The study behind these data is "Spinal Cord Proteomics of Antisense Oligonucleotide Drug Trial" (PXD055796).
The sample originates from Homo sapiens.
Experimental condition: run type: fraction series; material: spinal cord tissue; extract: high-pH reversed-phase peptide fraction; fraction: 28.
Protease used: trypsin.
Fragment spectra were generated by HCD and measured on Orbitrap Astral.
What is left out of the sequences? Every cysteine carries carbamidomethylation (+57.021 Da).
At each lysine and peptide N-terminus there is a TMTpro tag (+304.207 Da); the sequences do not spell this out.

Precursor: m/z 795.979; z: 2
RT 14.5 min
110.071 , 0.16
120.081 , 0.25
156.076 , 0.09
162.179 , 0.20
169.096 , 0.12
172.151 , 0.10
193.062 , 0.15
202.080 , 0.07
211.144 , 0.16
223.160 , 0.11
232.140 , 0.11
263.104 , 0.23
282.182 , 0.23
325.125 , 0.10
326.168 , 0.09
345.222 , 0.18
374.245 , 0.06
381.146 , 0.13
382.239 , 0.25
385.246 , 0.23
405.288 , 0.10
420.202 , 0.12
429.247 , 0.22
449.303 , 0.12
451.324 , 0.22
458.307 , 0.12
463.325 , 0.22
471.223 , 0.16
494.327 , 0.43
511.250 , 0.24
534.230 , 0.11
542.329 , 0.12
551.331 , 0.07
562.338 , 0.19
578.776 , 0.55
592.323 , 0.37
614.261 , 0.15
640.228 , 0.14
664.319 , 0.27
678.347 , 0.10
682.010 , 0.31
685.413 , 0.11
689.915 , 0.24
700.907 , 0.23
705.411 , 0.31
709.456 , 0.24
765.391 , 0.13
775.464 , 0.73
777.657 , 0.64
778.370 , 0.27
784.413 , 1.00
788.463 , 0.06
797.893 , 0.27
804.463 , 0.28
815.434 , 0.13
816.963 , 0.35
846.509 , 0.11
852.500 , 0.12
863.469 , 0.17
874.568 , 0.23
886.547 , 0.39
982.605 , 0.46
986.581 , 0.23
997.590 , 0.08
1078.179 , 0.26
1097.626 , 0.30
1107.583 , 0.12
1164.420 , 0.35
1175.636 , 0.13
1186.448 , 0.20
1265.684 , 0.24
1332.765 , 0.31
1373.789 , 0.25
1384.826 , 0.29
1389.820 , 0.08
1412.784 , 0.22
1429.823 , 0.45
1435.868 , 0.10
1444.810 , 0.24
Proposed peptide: TADIPALFLLGR (firm, 99%)
Mods: only the fixed ones
Molecular formula: C68[13C]7H124N16[15N]2O19
Calculated mass: 1589.9466 Da
Matched intensity: 16%
Cleavages seen: 6 of 11
Protein's organism: Homo sapiens
Residues the ladder does not order: T1-D3, P5-L7, G11-R12
Identified fragments:
mz,ion
120.081,F immonium
232.140,y2+
345.222,y3+
449.303,a2+
458.307,y4+
592.323,b3+
705.411,b4+
886.547,y8+
982.605,y9-NH3+
986.581,b7+
1097.626,y10-NH3+